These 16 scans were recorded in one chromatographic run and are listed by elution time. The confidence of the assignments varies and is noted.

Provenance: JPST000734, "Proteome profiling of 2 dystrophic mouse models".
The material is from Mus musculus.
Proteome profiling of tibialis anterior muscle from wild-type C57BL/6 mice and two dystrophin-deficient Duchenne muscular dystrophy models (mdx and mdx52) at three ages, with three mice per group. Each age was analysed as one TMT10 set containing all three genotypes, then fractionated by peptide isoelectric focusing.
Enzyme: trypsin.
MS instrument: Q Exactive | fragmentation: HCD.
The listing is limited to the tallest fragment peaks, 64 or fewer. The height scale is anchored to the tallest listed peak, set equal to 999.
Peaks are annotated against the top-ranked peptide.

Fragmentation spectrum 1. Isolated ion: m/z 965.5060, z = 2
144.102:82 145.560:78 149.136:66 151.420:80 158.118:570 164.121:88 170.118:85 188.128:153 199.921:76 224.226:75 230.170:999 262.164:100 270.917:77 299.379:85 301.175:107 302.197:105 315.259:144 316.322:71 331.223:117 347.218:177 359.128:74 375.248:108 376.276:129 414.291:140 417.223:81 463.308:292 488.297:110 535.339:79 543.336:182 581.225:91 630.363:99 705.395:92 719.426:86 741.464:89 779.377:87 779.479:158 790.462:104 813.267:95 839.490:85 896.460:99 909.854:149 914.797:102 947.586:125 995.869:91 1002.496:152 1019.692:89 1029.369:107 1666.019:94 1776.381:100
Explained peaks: 376.276 is y1, 463.308 is y2, 719.426 is y4, 790.462 is y5, 414.291 is b2, 543.336 is b3, 630.363 is b4, 1002.496 is b7, 315.259 is a1, 230.170 is intact tag
Best hit: (+229.16)-LAESENEHAQQSK(+229.16) picked at isotope +1 [high]
Backbone bonds with an ion: 8 of 12
Source protein: Tripartite motif-containing 12C (Trim12c, D3Z3L3)

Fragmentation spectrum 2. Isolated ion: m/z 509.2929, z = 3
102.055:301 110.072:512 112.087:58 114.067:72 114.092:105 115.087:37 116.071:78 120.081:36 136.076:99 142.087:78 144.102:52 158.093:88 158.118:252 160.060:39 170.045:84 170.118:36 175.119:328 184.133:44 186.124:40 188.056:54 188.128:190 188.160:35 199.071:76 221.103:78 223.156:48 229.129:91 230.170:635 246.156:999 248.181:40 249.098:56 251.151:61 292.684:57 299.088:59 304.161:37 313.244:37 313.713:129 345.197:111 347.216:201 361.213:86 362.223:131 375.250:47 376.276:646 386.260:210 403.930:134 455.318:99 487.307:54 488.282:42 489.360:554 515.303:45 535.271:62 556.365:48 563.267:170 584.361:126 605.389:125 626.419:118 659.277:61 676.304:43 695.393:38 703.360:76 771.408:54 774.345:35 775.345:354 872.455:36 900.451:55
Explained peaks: 376.276 is y1, 489.360 is y2, 626.419 is y3, 313.713 is y3^2, 771.408 is b4, 900.451 is b5, 515.303 is a3, 872.455 is a5, 102.055 is imm. E, 110.072 is imm. H, 230.170 is intact tag
Best hit: (+229.16)-SEPK(+100.02)EHLK(+229.16) [fairly high]
Backbone bonds with an ion: 4 of 7
Source protein: Glycogen debranching enzyme (Agl, F8VPN4)

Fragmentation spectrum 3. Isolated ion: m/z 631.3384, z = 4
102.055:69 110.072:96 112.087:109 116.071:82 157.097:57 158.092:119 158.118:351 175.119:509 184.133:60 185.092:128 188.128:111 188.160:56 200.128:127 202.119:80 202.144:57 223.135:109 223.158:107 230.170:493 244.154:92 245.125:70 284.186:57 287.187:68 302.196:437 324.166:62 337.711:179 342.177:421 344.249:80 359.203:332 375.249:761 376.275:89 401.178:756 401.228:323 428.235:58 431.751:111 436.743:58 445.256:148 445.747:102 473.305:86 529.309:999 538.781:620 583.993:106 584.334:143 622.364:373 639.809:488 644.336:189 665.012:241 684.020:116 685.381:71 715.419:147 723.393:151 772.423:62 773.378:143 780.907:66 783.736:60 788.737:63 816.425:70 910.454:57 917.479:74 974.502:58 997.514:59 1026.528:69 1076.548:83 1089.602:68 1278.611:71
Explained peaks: 175.119 is y1, 359.203 is y3, 529.309 is y5, 644.336 is y6, 773.378 is y7, 622.364 is y9^2, 723.393 is y11^2, 780.907 is y12^2, 816.425 is y13^2, 473.305 is b2, 445.747 is b6^2, 1076.548 is b8, 538.781 is b8^2, 1278.611 is b10, 639.809 is b10^2, 665.012 is b14^3, 684.020 is b15^3, 158.092 is y1-NH3, 245.125 is y2-NH3, 342.177 is y3-NH3, 584.334 is b3-NH3, 685.381 is b4-NH3, 436.743 is b6-H2O^2, 157.097 is PS-CO internal, 185.092 is PS internal, 715.419 is DLK(+229.16)E internal, 102.055 is imm. E, 112.087 is imm. R-NH3, 230.170 is intact tag
Best hit: (+229.16)-RSQTSTADSDLK(+229.16)EDGIPSR picked at isotope +1 [high]
Backbone bonds with an ion: 11 of 18
Source protein: MAP/microtubule affinity-regulating kinase 3 (Mark3, Q03141)

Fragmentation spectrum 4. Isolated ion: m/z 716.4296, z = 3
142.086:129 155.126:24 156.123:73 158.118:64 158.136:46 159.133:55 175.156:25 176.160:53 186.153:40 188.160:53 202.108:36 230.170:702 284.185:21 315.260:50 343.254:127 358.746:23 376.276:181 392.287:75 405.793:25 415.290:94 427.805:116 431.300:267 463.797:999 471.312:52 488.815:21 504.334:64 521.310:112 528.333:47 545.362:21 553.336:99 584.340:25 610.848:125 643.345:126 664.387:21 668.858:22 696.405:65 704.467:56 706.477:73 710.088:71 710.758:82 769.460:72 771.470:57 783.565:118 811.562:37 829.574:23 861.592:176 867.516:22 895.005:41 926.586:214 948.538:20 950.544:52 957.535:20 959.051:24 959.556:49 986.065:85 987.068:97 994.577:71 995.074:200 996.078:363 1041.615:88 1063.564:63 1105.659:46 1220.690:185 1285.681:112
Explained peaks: none
Best hit: no peptide assigned

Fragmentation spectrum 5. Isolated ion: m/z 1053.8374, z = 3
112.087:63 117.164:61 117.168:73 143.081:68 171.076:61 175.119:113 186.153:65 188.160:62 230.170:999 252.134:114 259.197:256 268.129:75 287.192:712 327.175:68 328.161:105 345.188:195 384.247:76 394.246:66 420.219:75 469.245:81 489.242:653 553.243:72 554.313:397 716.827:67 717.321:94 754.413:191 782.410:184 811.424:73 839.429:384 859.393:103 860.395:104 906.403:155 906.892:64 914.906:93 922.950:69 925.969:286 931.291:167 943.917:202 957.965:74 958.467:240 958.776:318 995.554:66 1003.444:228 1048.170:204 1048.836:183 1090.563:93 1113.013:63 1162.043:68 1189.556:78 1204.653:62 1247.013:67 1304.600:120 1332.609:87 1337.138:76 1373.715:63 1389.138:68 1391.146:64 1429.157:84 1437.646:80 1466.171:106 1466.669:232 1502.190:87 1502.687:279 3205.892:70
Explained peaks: 175.119 is y1, 345.188 is y3, 489.242 is y5, 859.393 is y9, 1003.444 is y11, 716.827 is y15^2, 914.906 is y19^2, 1189.556 is y26^2, 287.192 is b1, 384.247 is b2, 554.313 is b4, 782.410 is b6, 839.429 is b7, 1090.563 is b10, 327.175 is y3-H2O, 328.161 is y3-NH3, 906.403 is y19-NH3^2, 259.197 is a1, 754.413 is a6, 1048.170 is precursor-NH3^3, 143.081 is P(+15.99)G-CO internal, 171.076 is P(+15.99)G internal, 252.134 is GPP internal, 268.129 is PP(+15.99)G internal, 553.243 is PP(+15.99)GPMG internal, 112.087 is imm. R-NH3, 230.170 is intact tag, 860.395 is y9 13C
Best hit: (+229.16)-GPP(+15.99)GPMGPPGLAGPP(+15.99)GESGREGSP(+15.99)GAEGSP(+15.99)GR [very low]

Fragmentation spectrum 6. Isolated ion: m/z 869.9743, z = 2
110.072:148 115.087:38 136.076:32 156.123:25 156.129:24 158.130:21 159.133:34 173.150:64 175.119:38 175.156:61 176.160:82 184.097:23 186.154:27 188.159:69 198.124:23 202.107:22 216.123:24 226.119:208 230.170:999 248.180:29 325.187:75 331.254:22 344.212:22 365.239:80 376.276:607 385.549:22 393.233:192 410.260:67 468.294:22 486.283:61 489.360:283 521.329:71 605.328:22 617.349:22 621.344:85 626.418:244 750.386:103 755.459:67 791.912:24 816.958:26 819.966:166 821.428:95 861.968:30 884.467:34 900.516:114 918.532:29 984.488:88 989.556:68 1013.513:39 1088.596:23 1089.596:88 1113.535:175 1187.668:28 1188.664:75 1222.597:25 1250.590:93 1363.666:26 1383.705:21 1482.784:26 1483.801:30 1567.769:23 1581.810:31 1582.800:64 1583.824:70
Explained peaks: 376.276 is y1, 489.360 is y2, 626.418 is y3, 755.459 is y4, 918.532 is y5, 989.556 is y6, 393.233 is b1, 621.344 is b2, 750.386 is b3, 821.428 is b4, 984.488 is b5, 1113.535 is b6, 1250.590 is b7, 1363.666 is b8, 900.516 is y5-H2O, 486.283 is y6-H2O^2, 365.239 is a1, 1222.597 is a7, 110.072 is imm. H, 136.076 is imm. Y, 230.170 is intact tag
Best hit: (+229.16)-YK(+100.02)EAYEHIK(+229.16) [fairly high]
Backbone bonds with an ion: 8 of 8
Source protein: Nebulin (Neb, A0A571BF58)

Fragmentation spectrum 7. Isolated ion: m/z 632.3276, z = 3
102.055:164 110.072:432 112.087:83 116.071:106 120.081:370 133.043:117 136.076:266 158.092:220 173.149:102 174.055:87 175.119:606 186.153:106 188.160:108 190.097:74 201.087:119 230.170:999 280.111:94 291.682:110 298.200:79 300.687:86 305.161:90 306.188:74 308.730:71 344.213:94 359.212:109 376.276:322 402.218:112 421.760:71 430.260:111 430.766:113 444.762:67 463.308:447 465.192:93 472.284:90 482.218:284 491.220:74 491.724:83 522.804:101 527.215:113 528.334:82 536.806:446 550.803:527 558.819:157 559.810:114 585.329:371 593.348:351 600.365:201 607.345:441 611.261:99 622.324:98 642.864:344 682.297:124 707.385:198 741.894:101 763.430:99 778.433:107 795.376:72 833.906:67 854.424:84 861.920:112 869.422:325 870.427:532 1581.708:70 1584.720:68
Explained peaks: 175.119 is y1, 482.218 is y3, 611.261 is y4, 682.297 is y5, 795.376 is y6, 421.760 is b4^2, 550.803 is b6^2, 607.345 is b7^2, 642.864 is b8^2, 707.385 is b9^2, 158.092 is y1-NH3, 305.161 is y2-NH3, 465.192 is y3-NH3, 102.055 is imm. E, 112.087 is imm. R-NH3, 120.081 is imm. F, 133.043 is imm. C(cam), 230.170 is intact tag
Best hit: (+229.16)-GK(+229.16)S(-18.01)EEELAEC(+57.02)FR [very low]; else (+229.16)-GK(+229.16)SEE(-18.01)ELAEC(+57.02)FR [very low]; else (+229.16)-GK(+229.16)SE(-18.01)EELAEC(+57.02)FR [very low]; else (+229.16)-GK(+229.16)SEEE(-18.01)LAEC(+57.02)FR [very low]
Source protein: Troponin C, skeletal muscle (Tnnc2, P20801)

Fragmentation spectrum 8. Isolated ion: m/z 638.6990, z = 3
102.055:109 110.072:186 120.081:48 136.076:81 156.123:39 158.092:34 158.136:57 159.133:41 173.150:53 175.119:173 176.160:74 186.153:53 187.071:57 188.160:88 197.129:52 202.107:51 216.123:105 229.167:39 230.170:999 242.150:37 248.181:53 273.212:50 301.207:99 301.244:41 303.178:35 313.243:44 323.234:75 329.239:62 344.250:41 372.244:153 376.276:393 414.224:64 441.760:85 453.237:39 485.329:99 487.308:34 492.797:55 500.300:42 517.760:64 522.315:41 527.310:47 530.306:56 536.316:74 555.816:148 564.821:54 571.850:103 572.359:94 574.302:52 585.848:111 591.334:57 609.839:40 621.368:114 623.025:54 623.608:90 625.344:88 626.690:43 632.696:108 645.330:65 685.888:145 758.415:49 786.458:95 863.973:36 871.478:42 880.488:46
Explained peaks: 376.276 is y1, 500.300 is y4^2, 564.821 is y5^2, 301.207 is b1, 372.244 is b2, 485.329 is b3, 572.359 is b4, 786.458 is b6, 441.760 is y3-H2O^2, 555.816 is y5-H2O^2, 273.212 is a1, 344.250 is a2, 632.696 is precursor-H2O^3, 102.055 is imm. E, 230.170 is intact tag
Best hit: (+229.16)-AALSVDEVEK(+229.16)K(+229.16) and a calcium ion in place of two protons (+37.947 Da), position not fixed by the fragments [fairly high]
Source protein: Eukaryotic translation initiation factor 4 gamma 1 (Eif4g1, Q6NZJ6)

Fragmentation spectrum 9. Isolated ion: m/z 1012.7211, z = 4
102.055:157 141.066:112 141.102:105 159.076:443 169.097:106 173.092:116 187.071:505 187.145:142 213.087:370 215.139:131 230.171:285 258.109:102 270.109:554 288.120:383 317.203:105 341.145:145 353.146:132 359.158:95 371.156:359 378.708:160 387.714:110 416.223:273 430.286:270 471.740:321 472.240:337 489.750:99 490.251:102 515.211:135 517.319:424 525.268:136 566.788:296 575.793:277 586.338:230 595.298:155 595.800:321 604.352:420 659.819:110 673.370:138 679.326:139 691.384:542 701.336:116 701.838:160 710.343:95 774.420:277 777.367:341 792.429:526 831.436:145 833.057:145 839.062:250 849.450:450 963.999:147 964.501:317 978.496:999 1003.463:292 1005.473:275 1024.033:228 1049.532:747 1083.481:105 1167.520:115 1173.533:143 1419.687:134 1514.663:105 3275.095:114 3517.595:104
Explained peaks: 777.367 is y7, 1003.463 is y9, 317.203 is b1, 430.286 is b2, 517.319 is b3, 604.352 is b4, 691.384 is b5, 792.429 is b6, 849.450 is b7, 978.496 is b8, 1049.532 is b9, 1173.533 is y11-CH4SO, 586.338 is b4-H2O, 673.370 is b5-H2O, 774.420 is b6-H2O, 831.436 is b7-H2O, 1419.687 is b13-H2O, 258.109 is GEA internal, 270.109 is TGE-H2O internal, 288.120 is TGE internal, 359.158 is TGEA internal, 515.211 is PSSAGD internal, 102.055 is imm. E, 230.171 is intact tag
Best hit: (+229.16)-SLSSSTGEATGETLVPAPSSAGDHGHFSM(+15.99)PEGQGLC(+57.02)SR picked at isotope +1 [medium]; else (+229.16)-SLSSSTGEATGETLVP(+15.99)APSSAGDHGHFSMPEGQGLC(+57.02)SR picked at isotope +1 [very low]; else (+229.16)-SLSSSTGEATGETLVPAP(+15.99)SSAGDHGHFSMPEGQGLC(+57.02)SR picked at isotope +1 [very low]
Source protein: Alpha-protein kinase 2 (Alpk2, Q91ZB0)

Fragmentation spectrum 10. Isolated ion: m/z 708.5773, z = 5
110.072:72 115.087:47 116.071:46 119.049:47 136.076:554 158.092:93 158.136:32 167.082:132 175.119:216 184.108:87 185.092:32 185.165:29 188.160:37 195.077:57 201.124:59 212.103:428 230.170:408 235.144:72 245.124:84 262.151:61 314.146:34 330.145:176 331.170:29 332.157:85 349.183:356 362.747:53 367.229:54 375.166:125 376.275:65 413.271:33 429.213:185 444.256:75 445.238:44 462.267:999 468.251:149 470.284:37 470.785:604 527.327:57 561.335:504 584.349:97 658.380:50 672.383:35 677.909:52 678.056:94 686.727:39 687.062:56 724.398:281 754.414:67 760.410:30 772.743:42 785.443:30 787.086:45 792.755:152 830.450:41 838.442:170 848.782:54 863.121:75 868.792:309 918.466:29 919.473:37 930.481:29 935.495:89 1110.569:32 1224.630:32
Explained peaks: 175.119 is y1, 262.151 is y2, 349.183 is y3, 462.267 is y4, 561.335 is y5, 724.398 is y6, 838.442 is y7, 935.495 is y8, 468.251 is y8^2, 367.229 is b1, 362.747 is b2^2, 413.271 is b3^2, 470.785 is b4^2, 527.327 is b5^2, 584.349 is b6^2, 158.092 is y1-NH3, 245.124 is y2-NH3, 331.170 is y3-H2O, 332.157 is y3-NH3, 444.256 is y4-H2O, 445.238 is y4-NH3, 918.466 is y8-NH3, 184.108 is PN-CO internal, 201.124 is LS internal, 212.103 is PN internal, 375.166 is PNY internal, 110.072 is imm. H, 136.076 is imm. Y, 230.170 is intact tag
Best hit: (+229.16)-HK(+229.16)TDLNHE(+14.02)NLK(+229.16)GGDDLDPNYVLSSR [low]; else (+229.16)-HK(+229.16)TDLNHENLK(+229.16)GGD(+14.02)DLDPNYVLSSR [very low]; else (+229.16)-HK(+229.16)TDLNHENLK(+229.16)GGDD(+14.02)LDPNYVLSSR [very low]; else (+229.16)-HK(+229.16)TDLNHENLK(+229.16)GGDDLD(+14.02)PNYVLSSR [very low]
Source protein: Creatine kinase M-type (Ckm, P07310)

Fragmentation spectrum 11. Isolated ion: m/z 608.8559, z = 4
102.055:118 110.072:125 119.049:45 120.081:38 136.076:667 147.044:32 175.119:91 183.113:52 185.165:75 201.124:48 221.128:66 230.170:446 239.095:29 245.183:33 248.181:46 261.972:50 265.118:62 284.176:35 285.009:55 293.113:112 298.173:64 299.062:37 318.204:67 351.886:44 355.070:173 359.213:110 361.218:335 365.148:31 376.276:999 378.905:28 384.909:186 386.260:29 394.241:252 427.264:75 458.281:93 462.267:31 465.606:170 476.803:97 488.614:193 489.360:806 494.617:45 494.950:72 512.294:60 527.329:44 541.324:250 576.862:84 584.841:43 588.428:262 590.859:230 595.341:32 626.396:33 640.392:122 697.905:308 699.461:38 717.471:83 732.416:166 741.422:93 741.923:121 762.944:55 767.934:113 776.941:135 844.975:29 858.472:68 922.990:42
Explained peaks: 376.276 is y1, 489.360 is y2, 245.183 is y2^2, 588.428 is y3, 717.471 is y4, 359.213 is b1, 458.281 is b2, 595.341 is b3, 298.173 is b3^2, 476.803 is b4^2, 318.204 is b4^3, 541.324 is b5^2, 361.218 is b5^3, 590.859 is b6^2, 394.241 is b6^3, 640.392 is b7^2, 427.264 is b7^3, 697.905 is b8^2, 465.606 is b8^3, 741.422 is b9^2, 494.617 is b9^3, 776.941 is b10^2, 858.472 is b11^2, 922.990 is b12^2, 699.461 is y4-H2O, 732.416 is b9-H2O^2, 767.934 is b10-H2O^2, 265.118 is YE-CO internal, 293.113 is YE internal, 102.055 is imm. E, 110.072 is imm. H, 136.076 is imm. Y, 230.170 is intact tag, 494.950 is b9^3 13C, 741.923 is b9^2 13C
Best hit: (+229.16)-EVHK(+229.16)Q(+0.98)VVDSAYEVIK(+229.16) [high]
Backbone bonds with an ion: 14 of 14
Source protein: L-lactate dehydrogenase A chain (Ldha, P06151)

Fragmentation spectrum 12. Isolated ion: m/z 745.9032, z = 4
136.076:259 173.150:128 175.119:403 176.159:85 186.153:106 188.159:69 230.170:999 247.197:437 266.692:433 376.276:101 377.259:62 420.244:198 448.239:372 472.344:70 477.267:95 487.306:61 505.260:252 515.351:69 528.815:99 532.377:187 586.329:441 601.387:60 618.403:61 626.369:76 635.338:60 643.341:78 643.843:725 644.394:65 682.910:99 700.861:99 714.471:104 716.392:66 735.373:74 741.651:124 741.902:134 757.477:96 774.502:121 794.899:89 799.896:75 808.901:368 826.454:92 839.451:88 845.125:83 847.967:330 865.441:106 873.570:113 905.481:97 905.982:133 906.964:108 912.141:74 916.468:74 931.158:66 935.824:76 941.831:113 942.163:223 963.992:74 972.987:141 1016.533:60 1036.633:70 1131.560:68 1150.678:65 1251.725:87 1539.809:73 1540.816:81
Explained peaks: 175.119 is y1, 532.377 is y2, 266.692 is y2^2, 774.502 is y4, 873.570 is y5, 1036.633 is y6, 1150.678 is y7, 1251.725 is y8, 626.369 is y8^2, 682.910 is y9^2, 847.967 is y13^2, 905.481 is y14^2, 845.125 is y19^3, 448.239 is b1, 505.260 is b2, 528.815 is b5^2, 586.329 is b6^2, 643.843 is b7^2, 700.861 is b9^2, 808.901 is b11^2, 865.441 is b12^2, 972.987 is b14^2, 515.351 is y2-NH3, 644.394 is y3-NH3, 757.477 is y4-NH3, 839.451 is y13-NH3^2, 735.373 is b10-H2O^2, 799.896 is b11-H2O^2, 906.964 is b13-H2O^2, 420.244 is a1, 477.267 is a2, 741.651 is precursor-NH3^4, 487.306 is EK(+229.16) internal, 136.076 is imm. Y, 230.170 is intact tag, 741.902 is precursor-NH3^4 13C, 905.982 is y14^2 13C
Best hit: (+229.16)-W(+31.99)GPPK(+229.16)DDGGSEITNYVLEK(+229.16)R [fairly high]
Backbone bonds with an ion: 14 of 19
Source protein: Titin (Ttn, A2ASS6)

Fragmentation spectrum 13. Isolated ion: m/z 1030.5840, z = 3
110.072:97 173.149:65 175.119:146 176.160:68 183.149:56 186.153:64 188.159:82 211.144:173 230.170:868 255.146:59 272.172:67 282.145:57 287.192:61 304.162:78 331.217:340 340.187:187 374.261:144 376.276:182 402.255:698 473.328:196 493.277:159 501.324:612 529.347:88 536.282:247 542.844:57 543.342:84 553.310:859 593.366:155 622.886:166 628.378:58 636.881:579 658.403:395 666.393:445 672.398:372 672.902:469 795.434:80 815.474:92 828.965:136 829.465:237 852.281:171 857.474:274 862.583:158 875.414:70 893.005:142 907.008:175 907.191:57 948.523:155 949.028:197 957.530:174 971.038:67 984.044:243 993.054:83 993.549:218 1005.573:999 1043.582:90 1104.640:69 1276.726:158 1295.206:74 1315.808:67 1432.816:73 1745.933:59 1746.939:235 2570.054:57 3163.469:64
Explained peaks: 175.119 is y1, 272.172 is y2, 553.310 is y5, 666.393 is y6, 795.434 is y7, 1005.573 is y9, 1104.640 is y10, 1276.726 is y12, 1432.816 is y14, 1745.933 is y17, 331.217 is b1, 402.255 is b2, 501.324 is b3, 542.844 is b6^2, 593.366 is b7^2, 636.881 is b8^2, 672.398 is b9^2, 828.965 is b12^2, 857.474 is b13^2, 907.008 is b14^2, 957.530 is b15^2, 993.054 is b16^2, 255.146 is y2-NH3, 536.282 is y5-NH3, 948.523 is b15-H2O^2, 949.028 is b15-NH3^2, 984.044 is b16-H2O^2, 374.261 is a2, 473.328 is a3, 183.149 is PL-CO internal, 211.144 is PL internal, 282.145 is PPS internal, 340.187 is PLE internal, 230.170 is intact tag, 543.342 is b6^2 13C, 672.902 is b9^2 13C, 829.465 is b12^2 13C, 993.549 is b16^2 13C, 1746.939 is y17 13C
Best hit: (+229.16)-TAVPK(+229.16)ETSAPSEGVTAVPLEIPPSPR picked at isotope +1 [high]
Backbone bonds with an ion: 18 of 25
Source protein: Nascent polypeptide-associated complex subunit alpha, muscle-specific form (Naca, P70670)

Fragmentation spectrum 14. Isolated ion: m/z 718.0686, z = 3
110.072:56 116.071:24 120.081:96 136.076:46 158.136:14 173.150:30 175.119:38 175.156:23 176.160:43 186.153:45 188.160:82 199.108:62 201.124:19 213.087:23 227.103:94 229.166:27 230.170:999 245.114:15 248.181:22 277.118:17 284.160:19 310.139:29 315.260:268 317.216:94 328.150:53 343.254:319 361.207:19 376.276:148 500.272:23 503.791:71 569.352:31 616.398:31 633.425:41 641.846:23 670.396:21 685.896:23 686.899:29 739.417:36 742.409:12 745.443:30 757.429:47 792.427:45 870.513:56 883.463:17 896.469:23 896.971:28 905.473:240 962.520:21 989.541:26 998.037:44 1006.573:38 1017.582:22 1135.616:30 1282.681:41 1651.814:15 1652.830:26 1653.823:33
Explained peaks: 376.276 is y1, 633.425 is y3, 317.216 is y3^2, 1006.573 is y6, 503.791 is y6^2, 1135.616 is y7, 1282.681 is y8, 641.846 is y8^2, 792.427 is y11^2, 905.473 is y13^2, 343.254 is b1, 569.352 is b3, 670.396 is b4, 757.429 is b5, 870.513 is b6, 1017.582 is b7, 616.398 is y3-NH3, 745.443 is y4-NH3, 989.541 is y6-NH3, 896.469 is y13-H2O^2, 739.417 is b5-H2O, 315.260 is a1, 199.108 is PE-CO internal, 201.124 is SL internal, 227.103 is PE internal, 245.114 is TE(+14.02) internal, 277.118 is FE internal, 310.139 is PET-H2O internal, 328.150 is PET internal, 120.081 is imm. F, 230.170 is intact tag, 896.971 is y13-H2O^2 13C
Best hit: (+229.16)-LPETSLFETE(+14.02)ETRK(+229.16) [medium]; else (+229.16)-LPETSLFETEE(+14.02)TRK(+229.16) [very low]
Source protein: Lysine--tRNA ligase (Kars1, Q99MN1)

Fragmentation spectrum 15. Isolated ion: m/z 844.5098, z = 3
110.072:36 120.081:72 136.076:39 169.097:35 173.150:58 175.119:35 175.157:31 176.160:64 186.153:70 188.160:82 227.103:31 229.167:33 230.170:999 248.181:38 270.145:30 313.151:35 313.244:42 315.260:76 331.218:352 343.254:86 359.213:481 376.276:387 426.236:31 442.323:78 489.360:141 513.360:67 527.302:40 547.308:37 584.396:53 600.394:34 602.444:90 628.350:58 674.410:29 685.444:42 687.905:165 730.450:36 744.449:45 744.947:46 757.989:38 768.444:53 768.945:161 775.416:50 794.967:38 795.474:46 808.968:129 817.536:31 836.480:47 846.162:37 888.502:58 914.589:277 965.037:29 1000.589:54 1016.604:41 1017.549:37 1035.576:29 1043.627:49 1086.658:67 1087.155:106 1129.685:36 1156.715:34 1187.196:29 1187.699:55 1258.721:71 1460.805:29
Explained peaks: 376.276 is y1, 489.360 is y2, 602.444 is y3, 817.536 is y5, 914.589 is y6, 1043.627 is y7, 1156.715 is y8, 1086.658 is y15^2, 359.213 is b1, 527.302 is b3, 628.350 is b4, 775.416 is b5, 888.502 is b6, 1017.549 is b7, 687.905 is b8^2, 744.449 is b9^2, 808.968 is b10^2, 965.037 is b13^2, 331.218 is a1, 169.097 is PA internal, 227.103 is EP internal, 270.145 is PAT internal, 313.151 is PSQ internal, 426.236 is PSQL internal, 600.394 is IEK(+229.16) internal, 120.081 is imm. F, 230.170 is intact tag, 744.947 is b9^2 13C, 1087.155 is y15^2 13C
Best hit: (+229.16)-EPATFIEK(+229.16)LEPSQLLK(+229.16) picked at isotope +1 [high]
Backbone bonds with an ion: 13 of 15
Source protein: Titin (Ttn, A2ASS6)

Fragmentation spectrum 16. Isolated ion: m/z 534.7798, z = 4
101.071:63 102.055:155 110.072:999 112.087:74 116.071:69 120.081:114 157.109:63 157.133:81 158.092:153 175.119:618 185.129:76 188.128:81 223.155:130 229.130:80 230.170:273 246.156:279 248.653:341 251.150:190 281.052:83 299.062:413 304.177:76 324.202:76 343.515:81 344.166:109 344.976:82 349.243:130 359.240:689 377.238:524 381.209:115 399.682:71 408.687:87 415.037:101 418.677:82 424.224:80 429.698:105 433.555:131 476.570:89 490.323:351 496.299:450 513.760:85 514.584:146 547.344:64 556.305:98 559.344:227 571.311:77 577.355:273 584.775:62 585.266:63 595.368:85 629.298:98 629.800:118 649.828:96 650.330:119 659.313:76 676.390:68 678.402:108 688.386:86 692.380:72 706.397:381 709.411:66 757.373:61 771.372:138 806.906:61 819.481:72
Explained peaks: 175.119 is y1, 246.156 is y2, 359.240 is y3, 496.299 is y4, 248.653 is y4^2, 595.368 is y5, 709.411 is y6, 659.313 is y11^2, 377.238 is b1, 490.323 is b2, 577.355 is b3, 706.397 is b4, 819.481 is b5, 157.109 is y1-H2O, 158.092 is y1-NH3, 229.130 is y2-NH3, 692.380 is y6-NH3, 429.698 is y7-H2O^2, 771.372 is y13-H2O^2, 559.344 is b3-H2O, 688.386 is b4-H2O, 349.243 is a1, 678.402 is a4, 157.133 is LA-CO internal, 185.129 is LA internal, 223.155 is HL-CO internal, 251.150 is HL internal, 101.071 is imm. Q, 102.055 is imm. E, 110.072 is imm. H, 112.087 is imm. R-NH3, 120.081 is imm. F, 230.170 is intact tag
Best hit: (+229.16)-FLSELAQLEENVHLAR with a calcium ion in place of two protons (+37.947 Da); the site is not settled [fairly high]
Source protein: Myomesin 2 (Myom2, Q14BI5)